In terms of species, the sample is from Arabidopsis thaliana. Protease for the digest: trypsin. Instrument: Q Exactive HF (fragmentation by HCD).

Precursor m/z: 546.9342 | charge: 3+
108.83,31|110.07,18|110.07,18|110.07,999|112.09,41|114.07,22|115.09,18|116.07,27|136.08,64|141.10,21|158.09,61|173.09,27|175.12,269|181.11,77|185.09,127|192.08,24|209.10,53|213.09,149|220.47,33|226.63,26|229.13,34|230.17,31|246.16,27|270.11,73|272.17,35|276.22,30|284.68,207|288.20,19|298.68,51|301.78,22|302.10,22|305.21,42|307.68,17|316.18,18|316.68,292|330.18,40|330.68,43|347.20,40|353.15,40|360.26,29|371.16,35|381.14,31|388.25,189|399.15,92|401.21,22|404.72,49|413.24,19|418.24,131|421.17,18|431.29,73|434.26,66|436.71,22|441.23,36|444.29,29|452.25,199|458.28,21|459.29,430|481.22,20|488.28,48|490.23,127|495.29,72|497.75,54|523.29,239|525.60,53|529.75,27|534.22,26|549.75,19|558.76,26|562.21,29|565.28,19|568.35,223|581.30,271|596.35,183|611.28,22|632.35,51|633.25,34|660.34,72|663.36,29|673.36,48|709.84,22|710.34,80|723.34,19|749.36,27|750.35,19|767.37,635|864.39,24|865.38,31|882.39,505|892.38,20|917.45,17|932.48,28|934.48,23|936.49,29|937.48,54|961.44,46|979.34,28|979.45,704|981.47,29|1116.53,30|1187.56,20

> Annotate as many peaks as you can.
175.12 y1, 246.16 y2, 347.20 y3, 418.24 y4, 581.30 y5, 710.34 y6, 767.37 y7, 882.39 y8, 979.45 y9, 490.23 y9^2, 558.76 y10^2, 452.25 b1, 523.29 b2, 660.34 b3, 330.68 b3^2, 436.71 b5^2, 529.75 b7^2, 611.28 b8^2, 158.09 y1-17, 229.13 y2-17, 330.18 y3-17, 401.21 y4-17, 749.36 y7-18, 864.39 y8-18, 961.44 y9-18, 481.22 y9-18^2, 549.75 y10-18^2, 459.29 b2-64, 596.35 b3-64, 495.29 a2, 632.35 a3, 525.60 precursor-64^3, 173.09 int(AT), 181.11 int(AH-28), 185.09 int(PD-28), 209.10 int(AH), 213.09 int(PD), 270.11 int(PDG), 302.10 int(DGE), 399.15 int(PDGE), 421.17 int(GEYA), 562.21 int(PDGEY), 633.25 int(PDGEYA), 110.07 H immonium, 112.09 R-17 immonium, 136.08 Y immonium, 305.21 intact tag

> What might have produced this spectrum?
- [TMTpro]-M[Oxidation]AHPDGEYATAR, probability 99%

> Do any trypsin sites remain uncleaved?
No.

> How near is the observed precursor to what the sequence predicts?
The mass error is +0.9 ppm, as the calculated m/z is 546.9337.

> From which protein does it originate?
Glycolate oxidase 1 (GLO1, Q9LRR9), residues 83 to 94 (shared; other genes: 6).